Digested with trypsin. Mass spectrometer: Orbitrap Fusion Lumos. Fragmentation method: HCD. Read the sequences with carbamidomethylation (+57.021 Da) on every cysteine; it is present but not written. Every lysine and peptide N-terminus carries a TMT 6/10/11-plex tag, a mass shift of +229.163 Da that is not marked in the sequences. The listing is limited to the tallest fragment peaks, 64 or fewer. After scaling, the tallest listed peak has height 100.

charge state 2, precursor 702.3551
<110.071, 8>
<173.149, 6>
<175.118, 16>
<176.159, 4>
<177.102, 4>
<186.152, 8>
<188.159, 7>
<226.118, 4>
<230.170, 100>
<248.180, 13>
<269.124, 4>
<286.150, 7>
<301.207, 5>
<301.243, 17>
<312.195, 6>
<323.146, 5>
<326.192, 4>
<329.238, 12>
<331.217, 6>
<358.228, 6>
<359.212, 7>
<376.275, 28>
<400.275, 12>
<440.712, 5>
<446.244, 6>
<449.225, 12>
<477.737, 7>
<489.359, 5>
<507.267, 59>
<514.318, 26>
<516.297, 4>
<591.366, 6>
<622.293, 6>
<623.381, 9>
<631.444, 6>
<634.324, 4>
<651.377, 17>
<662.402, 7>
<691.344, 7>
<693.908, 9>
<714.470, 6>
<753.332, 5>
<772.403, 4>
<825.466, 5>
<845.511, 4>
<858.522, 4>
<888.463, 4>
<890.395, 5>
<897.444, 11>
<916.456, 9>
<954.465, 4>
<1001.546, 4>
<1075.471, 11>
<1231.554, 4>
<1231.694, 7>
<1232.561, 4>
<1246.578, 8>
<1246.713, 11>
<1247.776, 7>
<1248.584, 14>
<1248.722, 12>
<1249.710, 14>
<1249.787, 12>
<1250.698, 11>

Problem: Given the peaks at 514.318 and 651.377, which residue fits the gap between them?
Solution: A residue mass of 137.059, that of histidine (H), matches the observed gap of 137.059.

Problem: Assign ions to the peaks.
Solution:
m/z 230.17: whole tag
m/z 507.27: y(4)
m/z 514.32: b(3)
m/z 301.24: a(1)
m/z 651.38: b(4)
m/z 175.12: y(1)
m/z 329.24: b(1)
m/z 449.23: b(6) 2+
m/z 400.28: b(2)
m/z 1075.47: y(9)
m/z 897.44: b(6)
m/z 623.38: a(4)
m/z 110.07: imm H
m/z 286.15: y(2)-NH3
m/z 477.74: b(7) 2+
m/z 622.29: y(5)
m/z 323.15: int ANH
m/z 890.40: y(7)
m/z 753.33: y(6)
m/z 440.71: b(6)-NH3 2+
m/z 954.47: b(7)

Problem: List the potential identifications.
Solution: VANHMDGFQR
Confidence: confident